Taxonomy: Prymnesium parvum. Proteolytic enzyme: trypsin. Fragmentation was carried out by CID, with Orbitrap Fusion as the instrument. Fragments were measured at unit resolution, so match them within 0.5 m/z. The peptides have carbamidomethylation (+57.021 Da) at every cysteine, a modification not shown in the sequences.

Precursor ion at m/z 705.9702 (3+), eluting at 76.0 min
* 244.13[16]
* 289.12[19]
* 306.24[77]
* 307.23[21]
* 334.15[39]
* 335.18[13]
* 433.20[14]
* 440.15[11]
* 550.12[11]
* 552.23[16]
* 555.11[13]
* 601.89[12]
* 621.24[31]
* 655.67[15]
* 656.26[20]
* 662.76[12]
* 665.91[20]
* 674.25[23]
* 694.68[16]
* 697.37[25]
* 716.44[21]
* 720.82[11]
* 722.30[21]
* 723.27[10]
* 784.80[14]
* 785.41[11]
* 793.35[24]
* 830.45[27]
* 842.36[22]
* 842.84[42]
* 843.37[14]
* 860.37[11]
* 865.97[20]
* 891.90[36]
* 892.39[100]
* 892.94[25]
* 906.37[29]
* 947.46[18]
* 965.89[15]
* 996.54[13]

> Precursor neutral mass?
Applying (m/z − 1.00728) × 3 yields 2114.889 Da.

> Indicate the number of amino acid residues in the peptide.
A total of 18 residues.

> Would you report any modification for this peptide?
Yes, list oxidation on M11.

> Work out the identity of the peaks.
{"306.24": "y2 +MR", "550.12": "y4 +ED", "621.24": "y5 +A", "722.30": "y6 +T", "793.35": "y7 +A", "656.26": "y12++", "784.80": "y14++ +EE", "842.84": "y15++ +D", "891.90": "y16++ +V", "965.89": "y17++ +F", "334.15": "b2 +WF", "433.20": "b3 +V", "662.76": "b11++", "906.37": "b16++", "289.12": "y2-NH3", "723.27": "y6 13C"}

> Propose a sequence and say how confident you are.
WFVDEEANKGM[Oxidation]ATAEDMR, very high

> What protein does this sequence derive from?
Calreticulin (AB1Y20_008697, A0AB34IS83), residues 52 to 69.

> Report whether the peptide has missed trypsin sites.
The enzyme failed to cut after K9, giving a count of 1.